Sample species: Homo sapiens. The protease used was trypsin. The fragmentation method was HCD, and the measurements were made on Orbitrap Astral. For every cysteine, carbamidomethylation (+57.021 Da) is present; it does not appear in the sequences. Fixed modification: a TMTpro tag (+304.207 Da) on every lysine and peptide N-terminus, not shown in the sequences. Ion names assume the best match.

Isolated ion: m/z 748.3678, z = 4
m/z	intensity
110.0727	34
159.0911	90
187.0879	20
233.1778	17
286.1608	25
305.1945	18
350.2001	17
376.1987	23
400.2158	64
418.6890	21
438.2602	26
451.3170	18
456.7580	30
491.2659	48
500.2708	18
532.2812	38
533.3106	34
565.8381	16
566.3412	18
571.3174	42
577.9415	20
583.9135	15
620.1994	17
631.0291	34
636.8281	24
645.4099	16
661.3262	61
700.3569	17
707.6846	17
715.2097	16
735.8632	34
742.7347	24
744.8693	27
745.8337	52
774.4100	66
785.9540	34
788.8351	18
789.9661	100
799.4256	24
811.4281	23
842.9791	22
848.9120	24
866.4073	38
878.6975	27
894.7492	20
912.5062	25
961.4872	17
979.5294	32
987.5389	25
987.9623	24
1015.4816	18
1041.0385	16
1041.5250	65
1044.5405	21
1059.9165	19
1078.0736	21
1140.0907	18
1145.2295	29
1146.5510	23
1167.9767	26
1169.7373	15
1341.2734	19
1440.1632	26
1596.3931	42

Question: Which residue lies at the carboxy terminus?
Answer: R (arginine).

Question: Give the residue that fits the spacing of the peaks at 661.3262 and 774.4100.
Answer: A difference of 113.0838 is observed; it matches leucine or isoleucine (L/I), residue mass 113.0841.

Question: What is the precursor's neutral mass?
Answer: By the relation M = (m/z − 1.00728) × 4, M is 2989.442 Da.

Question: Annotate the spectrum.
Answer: 376.1987 -> y3 +NSR; 532.2812 -> y5 +GV; 661.3262 -> y6 +E; 774.4100 -> y7 +L; 1146.5510 -> y10 +EGW; 571.3174 -> b2 +EH; 286.1608 -> b2++; 700.3569 -> b3 +E; 799.4256 -> b4 +V; 400.2158 -> b4++; 912.5062 -> b5 +L; 456.7580 -> b5++; 500.2708 -> b6++ +S; 636.8281 -> b8++ +LC; 744.8693 -> b10++ +SE; 866.4073 -> b12++ +QD; 491.2659 -> b6-H2O++; 735.8632 -> b10-H2O++; 110.0727 -> H immonium; 159.0911 -> W immonium

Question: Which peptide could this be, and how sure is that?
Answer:
#1 EHEVLSLCSEQDIEGWLEGVNSR, 99%

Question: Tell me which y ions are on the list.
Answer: y3, y5, y6, y7 and y10.

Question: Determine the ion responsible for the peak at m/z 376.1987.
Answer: m/z 376.1987 = y3; the last 3 residues (NSR), charge 1+.

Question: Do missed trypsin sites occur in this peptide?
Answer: None present.

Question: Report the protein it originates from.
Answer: Sorting nexin-18 (SNX18, Q96RF0), residues 23 to 45.